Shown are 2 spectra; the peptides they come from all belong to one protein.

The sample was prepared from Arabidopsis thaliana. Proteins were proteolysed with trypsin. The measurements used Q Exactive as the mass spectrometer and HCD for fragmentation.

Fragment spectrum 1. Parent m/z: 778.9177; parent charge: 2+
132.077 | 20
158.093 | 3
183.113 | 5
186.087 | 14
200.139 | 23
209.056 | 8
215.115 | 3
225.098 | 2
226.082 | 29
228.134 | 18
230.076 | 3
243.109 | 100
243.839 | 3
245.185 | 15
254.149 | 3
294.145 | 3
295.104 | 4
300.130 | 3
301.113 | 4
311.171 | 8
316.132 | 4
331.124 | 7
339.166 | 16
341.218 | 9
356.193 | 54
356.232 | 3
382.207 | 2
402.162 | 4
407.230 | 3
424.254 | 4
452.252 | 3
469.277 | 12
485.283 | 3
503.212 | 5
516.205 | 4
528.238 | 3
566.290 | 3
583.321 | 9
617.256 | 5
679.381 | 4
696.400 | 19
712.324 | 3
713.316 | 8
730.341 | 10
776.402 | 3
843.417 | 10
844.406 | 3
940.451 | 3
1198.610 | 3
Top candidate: NQILNLTTDNANIL
Probability correct: 0.99
Ions assigned:
- int NA-CO, 158.093
- int NA, 186.087
- int LN-CO, 200.139
- a2+, 215.115
- b2-H2O+, 225.098
- b2-NH3+, 226.082
- int LN, 228.134
- int DN, 230.076
- b2+, 243.109
- y2+, 245.185
- int NAN, 300.130
- int DNA, 301.113
- int TDN, 331.124
- b3-NH3+, 339.166
- y3-H2O+, 341.218
- b3+, 356.193
- int TDNA, 402.162
- b4-NH3+, 452.252
- b4+, 469.277
- b5-NH3+, 566.290
- b5+, 583.321
- b6-NH3+, 679.381
- b6+, 696.400
- y8-H2O+, 843.417
- y8-NH3+, 844.406
- b11+, 1198.610

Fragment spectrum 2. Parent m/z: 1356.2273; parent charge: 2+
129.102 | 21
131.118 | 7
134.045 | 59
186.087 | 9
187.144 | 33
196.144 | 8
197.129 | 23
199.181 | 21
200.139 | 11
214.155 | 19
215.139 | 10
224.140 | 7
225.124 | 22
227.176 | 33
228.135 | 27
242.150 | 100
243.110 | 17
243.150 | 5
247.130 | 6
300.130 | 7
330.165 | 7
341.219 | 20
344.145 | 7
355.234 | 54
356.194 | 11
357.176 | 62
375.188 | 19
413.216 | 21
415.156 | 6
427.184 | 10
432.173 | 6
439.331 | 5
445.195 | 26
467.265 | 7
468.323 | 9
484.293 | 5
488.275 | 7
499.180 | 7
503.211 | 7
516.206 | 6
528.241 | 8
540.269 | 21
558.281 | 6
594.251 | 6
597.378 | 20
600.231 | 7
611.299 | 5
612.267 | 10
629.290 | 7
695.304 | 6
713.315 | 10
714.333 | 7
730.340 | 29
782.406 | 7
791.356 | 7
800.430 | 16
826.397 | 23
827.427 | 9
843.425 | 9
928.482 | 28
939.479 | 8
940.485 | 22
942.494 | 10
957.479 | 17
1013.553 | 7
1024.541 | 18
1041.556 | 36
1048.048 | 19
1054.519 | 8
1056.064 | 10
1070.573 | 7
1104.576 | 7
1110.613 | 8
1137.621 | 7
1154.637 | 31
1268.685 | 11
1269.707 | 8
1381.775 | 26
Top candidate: TIDDLKNQILNLTTDNANILLQID
Probability correct: 0.99
Ions assigned:
- y1+, 134.045
- a2+, 187.144
- b2-H2O+, 197.129
- b2+, 215.139
- y2+, 247.130
- int NAN, 300.130
- b3+, 330.165
- int ILN, 341.219
- int IDD, 344.145
- int QIL, 355.234
- int NQI, 356.194
- y3-H2O+, 357.176
- y3+, 375.188
- int NANI, 413.216
- int DNAN, 415.156
- b4-H2O+, 427.184
- int TTDN, 432.173
- b4+, 445.195
- int ILLQ, 468.323
- int LKNQ, 484.293
- y4+, 488.275
- b5-H2O+, 540.269
- b5+, 558.281
- b7-H2O+, 782.406
- b7+, 800.430
- b8+, 928.482
- b17++, 942.494
- y9+, 1013.553
- b9-NH3+, 1024.541
- b9+, 1041.556
- b19++, 1056.064
- b10-NH3+, 1137.621
- b10+, 1154.637
- b11+, 1268.685
- b12+, 1381.775

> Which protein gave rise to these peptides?
Keratin, type I cytoskeletal 10 (KRT10, P13645, Homo sapiens).

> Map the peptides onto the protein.
TIDDLKNQILNLTTDNANILLQID (202-225), NQILNLTTDNANIL (208-221).

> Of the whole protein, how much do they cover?
Of 584 residues, they cover 24 (4%).